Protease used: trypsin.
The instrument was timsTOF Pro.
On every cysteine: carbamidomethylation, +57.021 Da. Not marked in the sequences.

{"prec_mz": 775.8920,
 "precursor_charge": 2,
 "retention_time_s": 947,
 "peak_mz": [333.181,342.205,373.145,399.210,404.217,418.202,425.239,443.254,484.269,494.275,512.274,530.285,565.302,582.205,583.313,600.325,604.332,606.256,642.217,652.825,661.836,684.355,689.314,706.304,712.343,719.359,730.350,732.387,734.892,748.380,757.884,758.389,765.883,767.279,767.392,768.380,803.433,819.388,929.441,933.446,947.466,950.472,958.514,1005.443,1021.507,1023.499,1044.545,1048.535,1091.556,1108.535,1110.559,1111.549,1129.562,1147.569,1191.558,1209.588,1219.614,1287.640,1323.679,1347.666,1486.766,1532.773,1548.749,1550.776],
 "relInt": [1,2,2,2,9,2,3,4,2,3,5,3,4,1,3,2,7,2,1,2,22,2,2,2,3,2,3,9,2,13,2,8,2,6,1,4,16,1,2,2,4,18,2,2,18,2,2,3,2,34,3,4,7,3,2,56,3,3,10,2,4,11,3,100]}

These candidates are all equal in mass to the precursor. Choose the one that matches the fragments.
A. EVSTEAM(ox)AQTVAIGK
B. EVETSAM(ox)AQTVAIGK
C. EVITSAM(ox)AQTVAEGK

C, that is, EVITSAM(ox)AQTVAEGK.

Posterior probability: 99%
Marked peaks: 1550.776 (precursor); 1209.588 (y12); 1108.535 (y11); 661.836 (y13²⁺); 950.472 (y9); 1021.507 (y10); 803.433 (y8); 732.387 (y7); 404.217 (y4); 604.332 (y6); 1129.562 (b11-H2O); 512.274 (b5-H2O); 947.466 (b9); 443.254 (b4); 730.350 (b7-H2O); 425.239 (b4-H2O); 530.285 (b5); 1147.569 (b11); 583.313 (b6-H2O); 1191.558 (y12-H2O); 929.441 (b9-H2O); 1044.545 (y11-CH4SO); 342.205 (b3); 652.825 (y13-H2O²⁺); 1347.666 (b13); 933.446 (y9-NH3); 819.388 (b8); 333.181 (y3); 767.392 (precursor-NH3²⁺)